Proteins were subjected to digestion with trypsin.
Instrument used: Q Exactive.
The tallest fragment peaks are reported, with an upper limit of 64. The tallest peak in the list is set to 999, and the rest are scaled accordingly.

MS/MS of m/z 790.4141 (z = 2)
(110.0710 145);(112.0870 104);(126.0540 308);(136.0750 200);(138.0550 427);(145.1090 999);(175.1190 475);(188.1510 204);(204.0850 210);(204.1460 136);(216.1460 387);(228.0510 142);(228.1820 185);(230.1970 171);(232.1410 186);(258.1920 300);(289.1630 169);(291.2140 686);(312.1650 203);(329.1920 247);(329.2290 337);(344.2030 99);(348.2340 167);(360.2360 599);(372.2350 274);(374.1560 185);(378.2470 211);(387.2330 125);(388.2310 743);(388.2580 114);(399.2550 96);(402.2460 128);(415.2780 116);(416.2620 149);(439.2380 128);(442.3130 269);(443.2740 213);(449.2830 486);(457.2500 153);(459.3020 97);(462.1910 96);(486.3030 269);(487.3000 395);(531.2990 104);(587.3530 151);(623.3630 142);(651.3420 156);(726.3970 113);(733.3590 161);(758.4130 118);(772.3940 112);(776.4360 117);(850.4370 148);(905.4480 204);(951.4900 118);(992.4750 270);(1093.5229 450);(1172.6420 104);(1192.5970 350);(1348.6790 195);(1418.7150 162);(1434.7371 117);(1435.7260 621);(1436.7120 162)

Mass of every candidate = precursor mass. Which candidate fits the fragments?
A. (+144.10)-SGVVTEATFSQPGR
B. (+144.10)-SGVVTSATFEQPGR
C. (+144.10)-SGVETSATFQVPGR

Choice B, (+144.10)-SGVVTSATFEQPGR. How many b and y ions match? 11 for A, 13 for B and 7 for C.

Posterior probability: 98%
Annotation: y1 = 175.1190, y3 = 329.1920, y4 = 457.2500, y6 = 733.3590, y8 = 905.4480, y9 = 992.4750, y10 = 1093.5229, y11 = 1192.5970, b1 = 232.1410, b2 = 289.1630, b3 = 388.2310, b4 = 487.3000, b12 = 1348.6790, y3-NH3 = 312.1650, y4-H2O = 439.2380, a1 = 204.1460, a3 = 360.2360, a4 = 459.3020, imm. R-NH3 = 112.0870, whole tag = 145.1090